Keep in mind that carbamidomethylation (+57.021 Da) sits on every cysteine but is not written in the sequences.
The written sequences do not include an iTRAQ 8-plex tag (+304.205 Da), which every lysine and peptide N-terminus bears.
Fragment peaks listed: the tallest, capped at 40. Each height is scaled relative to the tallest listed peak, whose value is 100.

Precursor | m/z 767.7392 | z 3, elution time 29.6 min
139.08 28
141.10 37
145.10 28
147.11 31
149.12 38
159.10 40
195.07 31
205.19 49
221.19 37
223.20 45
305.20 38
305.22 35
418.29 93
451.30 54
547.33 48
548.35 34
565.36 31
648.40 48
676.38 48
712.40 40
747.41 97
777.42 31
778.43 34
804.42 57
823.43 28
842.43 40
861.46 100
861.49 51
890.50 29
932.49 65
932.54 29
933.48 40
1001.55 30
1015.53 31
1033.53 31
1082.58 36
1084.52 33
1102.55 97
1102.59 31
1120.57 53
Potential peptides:
1. LEEAGGATSVQIEM[Oxidation]NK, confident, 99%
Theoretical neutral mass: 2300.2143 Da
Error: -8.1 ppm
Bond coverage: 10 of 15
Observed mass: 2300.196 Da
What each peak is: 547.33 b2; 565.36 y2; 648.40 a3; 676.38 b3; 712.40 y3; 747.41 b4; 804.42 y13-H2O++; 823.43 y4-H2O; 861.46 b6; 932.49 b7; 933.48 y15-H2O++; 1015.53 b8-H2O; 1033.53 b8; 1082.58 y6; 1102.55 b9-H2O; 1120.57 b9

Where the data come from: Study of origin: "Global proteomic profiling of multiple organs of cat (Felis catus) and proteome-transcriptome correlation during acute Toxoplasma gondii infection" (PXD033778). Sample: Felis catus. Recorded for this sample: time: 7 days post-infection. The protease here was trypsin. Mass spectrometer used: TripleTOF 5600.